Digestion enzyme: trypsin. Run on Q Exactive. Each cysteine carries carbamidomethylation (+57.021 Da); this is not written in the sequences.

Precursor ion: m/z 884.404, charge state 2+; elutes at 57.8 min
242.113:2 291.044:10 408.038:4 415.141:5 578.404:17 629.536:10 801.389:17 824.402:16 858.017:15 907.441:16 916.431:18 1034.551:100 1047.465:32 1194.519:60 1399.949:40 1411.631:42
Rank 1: GTTVSQFMDYFSTQR (0.90)
Modifications: none | Share of listed intensity explained: 32% | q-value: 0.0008 | Neutral mass: 1766.793 Da | Order not fixed by the main ion series: G1-Q6, Y10-R15
Interpreted peaks: {"y6": 801.39, "y7 +D": 916.43, "y8 +M": 1047.47, "y9 +F": 1194.52, "b3-H2O": 242.11}